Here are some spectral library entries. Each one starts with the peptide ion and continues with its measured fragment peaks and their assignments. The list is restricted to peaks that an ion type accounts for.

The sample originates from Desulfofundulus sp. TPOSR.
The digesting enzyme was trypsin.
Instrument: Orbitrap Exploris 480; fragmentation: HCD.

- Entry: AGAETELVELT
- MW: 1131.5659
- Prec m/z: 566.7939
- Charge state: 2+
120.066|1000 y1; 102.056|677 y1-H2O;
672.328|469 b7; 215.140|440 y2-H2O;
344.183|363 y3-H2O; 233.151|330 y2;
771.390|319 b8; 243.136|293 int EL;
559.240|253 b6; 900.435|239 b9;
129.067|199 b2; 229.120|198 int VE;
201.088|188 int AE; 443.251|184 y4-H2O;
329.148|180 b4; 101.072|170 a2;
200.104|170 b3; 753.383|161 b8-H2O;
654.312|143 b7-H2O; 786.427|141 y7-H2O;
541.228|138 b6-H2O; 557.794|113 prec-H2O^2;
412.183|111 b5-H2O; 173.093|109 int AE-CO
Match confidence: very strong

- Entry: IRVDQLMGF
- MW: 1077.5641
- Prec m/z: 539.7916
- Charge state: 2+
120.081|1000 imm(F); 725.435|385 b6;
223.110|244 y2; 856.474|238 b7;
104.054|205 imm(M); 166.088|203 y1;
612.349|171 b5; 697.442|111 a6;
913.502|100 b8; 828.487|99 a7;
215.104|73 int VD
Match confidence: very strong

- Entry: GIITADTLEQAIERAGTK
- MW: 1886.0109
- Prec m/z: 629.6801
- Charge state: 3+
802.422|1000 y15^2; 143.119|712 a2;
751.897|534 y14^2; 858.964|461 y16^2;
171.114|290 b2; 716.378|286 y13^2;
845.485|223 y8; 658.866|221 y12^2;
1102.593|220 y10; 973.549|183 y9;
215.140|166 int IT; 187.145|127 int IT-CO;
774.454|126 y7; 661.370|114 y6;
284.197|90 b3; 532.323|90 y5;
793.916|88 y15-NH3^2; 850.458|88 y16-NH3^2;
129.103|79 y1-H2O; 793.415|75 y15-H2O^2;
1215.676|72 y11; 288.122|66 int TAD;
849.962|65 y16-H2O^2; 197.130|55 int IT-H2O;
389.172|55 int TADT; 608.344|53 y11^2;
147.114|47 y1; 624.007|43 prec-NH3^3;
376.223|41 y4
Match confidence: very strong